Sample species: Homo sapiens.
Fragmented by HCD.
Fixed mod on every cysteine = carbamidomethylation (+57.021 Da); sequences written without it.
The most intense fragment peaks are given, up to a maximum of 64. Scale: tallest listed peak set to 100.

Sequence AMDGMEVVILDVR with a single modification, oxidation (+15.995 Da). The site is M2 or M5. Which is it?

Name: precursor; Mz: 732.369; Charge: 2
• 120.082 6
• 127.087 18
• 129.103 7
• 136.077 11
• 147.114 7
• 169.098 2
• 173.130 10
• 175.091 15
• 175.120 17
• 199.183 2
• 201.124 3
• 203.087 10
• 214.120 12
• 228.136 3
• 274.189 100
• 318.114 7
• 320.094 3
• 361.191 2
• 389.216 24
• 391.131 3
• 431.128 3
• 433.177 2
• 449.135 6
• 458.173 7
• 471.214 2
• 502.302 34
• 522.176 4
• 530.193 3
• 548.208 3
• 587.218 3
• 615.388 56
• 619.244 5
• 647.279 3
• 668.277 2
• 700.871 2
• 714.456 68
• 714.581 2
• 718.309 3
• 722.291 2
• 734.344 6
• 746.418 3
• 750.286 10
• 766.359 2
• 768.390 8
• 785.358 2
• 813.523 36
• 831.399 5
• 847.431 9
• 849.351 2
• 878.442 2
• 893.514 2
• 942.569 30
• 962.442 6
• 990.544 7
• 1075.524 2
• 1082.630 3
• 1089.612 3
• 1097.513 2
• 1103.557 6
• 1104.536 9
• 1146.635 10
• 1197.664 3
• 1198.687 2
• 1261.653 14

Position of the modification: M5. Written out: AMDGM(ox)EVVILDVR. Fits M5, not M2: b2 at 203.087, y10 at 1146.635 and y11 at 1261.653.

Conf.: 99%
Peak labels: 175.091 a2 | 175.120 y1 | 203.087 b2 | 274.189 y2 | 318.114 b3 | 320.094 internal DGM(ox) | 389.216 y3 | 433.177 internal GM(ox)EV | 449.135 internal DGM(ox)E | 458.173 b5-CH4SO | 502.302 y4 | 522.176 b5 | 587.218 b6-CH4SO | 615.388 y5 | 714.456 y6 | 722.291 a7 | 750.286 b7 | 785.358 b8-CH4SO | 813.523 y7 | 849.351 b8 | 942.569 y8 | 962.442 b9 | 1075.524 b10 | 1082.630 y10-CH4SO | 1089.612 y9 | 1146.635 y10 | 1261.653 y11